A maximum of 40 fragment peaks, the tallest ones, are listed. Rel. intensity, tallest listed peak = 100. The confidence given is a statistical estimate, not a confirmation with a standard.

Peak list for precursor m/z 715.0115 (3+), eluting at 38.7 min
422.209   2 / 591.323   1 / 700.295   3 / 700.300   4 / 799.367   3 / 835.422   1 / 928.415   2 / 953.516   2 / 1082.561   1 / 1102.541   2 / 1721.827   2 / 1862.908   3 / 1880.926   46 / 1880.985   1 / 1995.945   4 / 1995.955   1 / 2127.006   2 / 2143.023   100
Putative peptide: FDPNWKKADIEVYDMSGK
Chance of being right: 0.90
Other possibilities: n/a
Elemental formula: C97H143N23O30S; Matched intensity: 93%; Backbone bonds with an ion: 8 of 17; Neutral mass: 2142.013 Da
Peak annotations: {"422.209": "y4", "700.295": "y6", "799.367": "y7", "835.422": "y14^2+", "928.415": "y8", "1102.541": "b9", "1721.827": "b14", "1862.908": "y16-H2O", "1880.926": "y16", "1995.945": "y17", "2143.023": "prec"}

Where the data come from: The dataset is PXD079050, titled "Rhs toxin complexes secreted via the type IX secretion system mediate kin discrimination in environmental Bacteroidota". The sample material stems from Chryseobacterium nematophagum. Experimental condition: material: culture supernatant (secreted proteins); genotype: wild type; time: overnight culture; extract: TCA precipitation. The peptides result from digestion with trypsin. Tandem mass spectra were obtained on timsTOF HT.